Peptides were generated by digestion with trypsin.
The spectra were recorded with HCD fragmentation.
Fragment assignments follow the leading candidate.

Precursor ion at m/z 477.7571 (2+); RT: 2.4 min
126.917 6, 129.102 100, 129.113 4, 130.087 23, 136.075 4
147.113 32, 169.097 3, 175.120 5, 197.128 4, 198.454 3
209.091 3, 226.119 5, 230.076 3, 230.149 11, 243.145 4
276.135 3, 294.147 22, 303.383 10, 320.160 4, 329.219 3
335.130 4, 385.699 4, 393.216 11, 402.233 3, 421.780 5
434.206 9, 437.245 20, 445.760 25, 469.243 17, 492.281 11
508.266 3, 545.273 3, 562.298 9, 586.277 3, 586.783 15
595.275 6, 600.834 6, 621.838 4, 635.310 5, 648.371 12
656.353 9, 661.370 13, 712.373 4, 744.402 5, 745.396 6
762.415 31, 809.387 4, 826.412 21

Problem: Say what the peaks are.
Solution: 147.113 [y1], 294.147 [y2], 393.216 [y3], 492.281 [y4], 712.373 [y6], 826.412 [y7], 243.145 [b2], 562.298 [b5], 661.370 [b6], 129.102 [y1-18], 130.087 [y1-17], 230.149 [y2-64], 276.135 [y2-18], 329.219 [y3-64], 648.371 [y6-64], 762.415 [y7-64], 809.387 [y7-17], 226.119 [b2-17], 545.273 [b5-17], 744.402 [b7-64], 445.760 [parent-64^2], 469.243 [parent-17^2], 320.160 [internal GYV], 434.206 [internal NGYV], 136.075 [imm(Y)]

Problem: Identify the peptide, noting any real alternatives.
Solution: KNGYVVM(+15.99)K, confident, 99%

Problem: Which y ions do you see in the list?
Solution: y1, y2, y3, y4, y6 and y7.

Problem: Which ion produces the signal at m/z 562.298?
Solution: m/z 562.298 is assigned as b5, that is, the first 5 residues (KNGYV), charge 1+.